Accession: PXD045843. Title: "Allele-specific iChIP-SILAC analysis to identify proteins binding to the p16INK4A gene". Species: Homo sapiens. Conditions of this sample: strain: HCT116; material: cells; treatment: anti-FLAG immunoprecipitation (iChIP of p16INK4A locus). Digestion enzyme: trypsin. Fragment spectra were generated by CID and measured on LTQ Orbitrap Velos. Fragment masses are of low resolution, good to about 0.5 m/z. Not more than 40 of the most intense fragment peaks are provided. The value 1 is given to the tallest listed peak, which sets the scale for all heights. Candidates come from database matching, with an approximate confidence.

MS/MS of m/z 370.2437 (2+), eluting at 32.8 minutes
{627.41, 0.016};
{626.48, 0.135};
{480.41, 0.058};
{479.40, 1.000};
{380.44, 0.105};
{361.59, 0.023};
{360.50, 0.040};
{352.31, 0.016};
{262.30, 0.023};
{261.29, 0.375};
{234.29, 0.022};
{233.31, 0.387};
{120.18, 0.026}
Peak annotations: y5 at 479.40, a2 at 233.31, b2 at 261.29, y6 at 626.48, y4 at 380.44, y5 isotope at 480.41, b3 at 360.50, imm. F at 120.18, y6 isotope at 627.41
ID: IFVGGIK(+6.02), probability 0.35; LFVGGIK(+6.02), probability 0.35; LFVGGLK(+6.02), probability 0.25
The I/L forms fit the peaks equally well.
Observed mass: 738.473 Da